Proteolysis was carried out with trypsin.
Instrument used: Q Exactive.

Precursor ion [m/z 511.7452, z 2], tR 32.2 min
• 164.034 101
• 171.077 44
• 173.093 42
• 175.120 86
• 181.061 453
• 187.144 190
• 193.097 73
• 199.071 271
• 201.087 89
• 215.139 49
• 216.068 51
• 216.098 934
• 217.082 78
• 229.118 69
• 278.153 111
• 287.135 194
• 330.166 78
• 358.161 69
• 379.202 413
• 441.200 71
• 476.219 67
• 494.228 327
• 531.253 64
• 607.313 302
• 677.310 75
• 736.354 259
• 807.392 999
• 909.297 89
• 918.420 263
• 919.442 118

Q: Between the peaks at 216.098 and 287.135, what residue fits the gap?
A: For a gap of 71.037, the match is alanine (A), with residue mass 71.037.

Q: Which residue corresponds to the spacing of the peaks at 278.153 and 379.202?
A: The spacing of 101.049 matches threonine (T), whose residue mass is 101.048.

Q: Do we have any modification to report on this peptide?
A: No.

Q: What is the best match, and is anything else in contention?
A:
  SQAEIDTMK: 0.99

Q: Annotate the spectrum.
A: 807.392 y7+; 216.098 b2+; 379.202 y3+; 494.228 y4+; 607.313 y5+; 199.071 b2-NH3+; 918.420 y8-NH3+; 736.354 y6+; 287.135 b3+; 278.153 y2+; 201.087 internal AE; 330.166 internal IDT; 217.082 internal DT; 229.118 internal ID; 358.161 internal EID; 476.219 y4-H2O+; 173.093 internal AE-CO

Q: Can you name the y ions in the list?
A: y2, y3, y4, y5, y6 and y7.

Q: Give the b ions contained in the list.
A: b2 and b3.